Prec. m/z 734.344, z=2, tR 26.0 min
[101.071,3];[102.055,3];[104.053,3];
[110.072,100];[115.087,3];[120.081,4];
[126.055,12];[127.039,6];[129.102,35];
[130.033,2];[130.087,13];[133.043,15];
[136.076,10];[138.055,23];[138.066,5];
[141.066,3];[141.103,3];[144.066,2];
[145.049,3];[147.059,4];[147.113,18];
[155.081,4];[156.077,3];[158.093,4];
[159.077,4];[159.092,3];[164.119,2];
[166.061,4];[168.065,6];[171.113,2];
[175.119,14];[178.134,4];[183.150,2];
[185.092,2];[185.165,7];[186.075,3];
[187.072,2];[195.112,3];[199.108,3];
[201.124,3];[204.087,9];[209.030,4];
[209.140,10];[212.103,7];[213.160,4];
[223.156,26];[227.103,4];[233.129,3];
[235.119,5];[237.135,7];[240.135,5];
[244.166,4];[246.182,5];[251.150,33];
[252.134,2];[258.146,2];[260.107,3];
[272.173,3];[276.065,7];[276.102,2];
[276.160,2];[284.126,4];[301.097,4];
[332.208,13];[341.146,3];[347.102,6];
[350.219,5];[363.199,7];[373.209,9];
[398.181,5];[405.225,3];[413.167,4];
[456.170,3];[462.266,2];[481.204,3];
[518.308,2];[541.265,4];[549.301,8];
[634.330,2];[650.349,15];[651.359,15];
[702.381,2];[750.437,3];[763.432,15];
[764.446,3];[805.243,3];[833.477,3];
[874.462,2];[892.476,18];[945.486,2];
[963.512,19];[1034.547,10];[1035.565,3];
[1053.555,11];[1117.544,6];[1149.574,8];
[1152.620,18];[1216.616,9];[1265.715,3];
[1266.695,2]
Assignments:
175.119,y1 +R
363.199,y3 +ST
462.266,y4 +V
549.301,y5 +S
650.349,y6 +T
763.432,y7 +L
892.476,y8 +E
963.512,y9 +A
1034.547,y10 +A
1149.574,y11 +D
159.077,b2 +GT
158.093,y1-NH3
874.462,y8-H2O
141.066,b2-H2O
301.097,b3-H2O
102.055,Imm-E
133.043,Imm-C(cam)
Candidates: {"GTC(+57.02)DAAELTSVSTR": 0.99}
PTMs: carbamidomethylation on C3
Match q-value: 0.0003
Neutral mass: 1466.673 Da

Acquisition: Organism(s): Trichuris suis. Cleaved with trypsin. Note that the instrument was Q Exactive.